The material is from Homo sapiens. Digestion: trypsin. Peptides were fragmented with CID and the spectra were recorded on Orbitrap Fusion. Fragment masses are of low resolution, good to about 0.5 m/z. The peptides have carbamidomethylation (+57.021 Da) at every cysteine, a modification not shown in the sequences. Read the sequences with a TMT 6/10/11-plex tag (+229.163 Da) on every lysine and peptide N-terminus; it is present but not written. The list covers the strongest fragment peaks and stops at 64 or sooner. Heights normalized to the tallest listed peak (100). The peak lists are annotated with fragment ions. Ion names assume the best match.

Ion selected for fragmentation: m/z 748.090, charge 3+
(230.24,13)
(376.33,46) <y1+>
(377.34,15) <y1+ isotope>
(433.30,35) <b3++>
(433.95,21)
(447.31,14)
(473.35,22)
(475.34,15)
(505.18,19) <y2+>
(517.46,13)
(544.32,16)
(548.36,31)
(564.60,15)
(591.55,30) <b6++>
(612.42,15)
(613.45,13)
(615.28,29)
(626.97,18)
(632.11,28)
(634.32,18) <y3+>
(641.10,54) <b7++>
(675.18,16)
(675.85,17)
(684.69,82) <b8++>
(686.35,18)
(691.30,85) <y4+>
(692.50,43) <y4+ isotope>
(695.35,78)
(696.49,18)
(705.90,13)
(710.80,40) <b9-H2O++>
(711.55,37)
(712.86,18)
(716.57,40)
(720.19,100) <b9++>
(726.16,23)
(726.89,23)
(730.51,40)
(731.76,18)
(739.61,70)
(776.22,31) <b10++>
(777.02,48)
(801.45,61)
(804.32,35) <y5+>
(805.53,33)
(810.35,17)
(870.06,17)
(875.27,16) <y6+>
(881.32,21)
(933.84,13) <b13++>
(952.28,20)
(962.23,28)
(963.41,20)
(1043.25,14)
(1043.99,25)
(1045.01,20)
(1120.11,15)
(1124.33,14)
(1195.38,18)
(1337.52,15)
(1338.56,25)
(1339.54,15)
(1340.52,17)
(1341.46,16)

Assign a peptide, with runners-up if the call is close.
YKDTQSVSAIGEEK
Confidence: 99%

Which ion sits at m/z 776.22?
The ion b10++ accounts for m/z 776.22: the first 10 residues (YKDTQSVSAI), charge 2+.

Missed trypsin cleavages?
1 left uncut: after K2.

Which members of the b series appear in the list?
b3, b6, b7, b8, b9, b10 and b13.